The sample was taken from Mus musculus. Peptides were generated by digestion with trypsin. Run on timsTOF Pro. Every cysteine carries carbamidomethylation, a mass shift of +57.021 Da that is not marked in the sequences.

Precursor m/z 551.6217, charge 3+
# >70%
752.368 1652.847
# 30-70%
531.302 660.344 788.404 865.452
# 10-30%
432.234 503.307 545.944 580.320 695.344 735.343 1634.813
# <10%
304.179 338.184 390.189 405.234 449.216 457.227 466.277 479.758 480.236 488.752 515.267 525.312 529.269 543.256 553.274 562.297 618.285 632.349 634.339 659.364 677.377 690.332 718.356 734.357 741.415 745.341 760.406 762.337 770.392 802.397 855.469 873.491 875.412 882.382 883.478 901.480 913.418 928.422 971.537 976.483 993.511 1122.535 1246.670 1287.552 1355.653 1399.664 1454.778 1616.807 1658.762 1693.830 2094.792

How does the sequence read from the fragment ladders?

Neutral mass 1651.843 Da (precursor m/z 551.6217, 3+).

y-ion ladder, read starting at the C-terminus, from H2O plus a proton (19.018):
y2 338.184: +319.166 = a gap consistent with R + Y
y3 466.277: +128.093 = K
y4 580.320: +114.043 = N
y5 695.344: +115.024 = D
y6 752.368: +57.024 = G
y7 865.452: +113.084 = L/I
y8 993.511: +128.059 = Q
Step from the last y ion to MH+: 659.34 = a gap, not read here

With a proton (1.007) as the starting point, the b ladder from the N-terminus reads:
b2 304.179: +303.172 = a gap consistent with F + R
b3 432.234: +128.055 = Q
b4 531.302: +99.068 = V
b5 660.344: +129.042 = E
b6 788.404: +128.060 = Q
b7 901.480: +113.076 = L/I

Putting the steps together: [gap 303.172]QVEQLGDNK[gap 319.166]. This is not a full sequence. Any L could be I.

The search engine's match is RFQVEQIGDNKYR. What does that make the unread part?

303.172 Da is RF, whose residues add up to 303.170.
319.166 Da is YR, whose residues add up to 319.164.
The peptide's calculated mass is 1651.843 Da.

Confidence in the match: secure
Matched peaks: 304.18 is b2, 338.18 is y2, 432.23 is b3, 466.28 is y3, 479.76 is b8^2, 488.75 is y8-NH3^2, 503.31 is a4, 531.30 is b4, 545.94 is p-NH3^3, 553.27 is y9-NH3^2, 580.32 is y4, 632.35 is a5, 660.34 is b5, 695.34 is y5, 734.36 is y6-H2O, 735.34 is y6-NH3, 752.37 is y6, 760.41 is a6, 770.39 is b6-H2O, 788.40 is b6, 865.45 is y7, 873.49 is a7, 883.48 is b7-H2O, 901.48 is b7, 976.48 is y8-NH3, 993.51 is y8, 1652.85 is p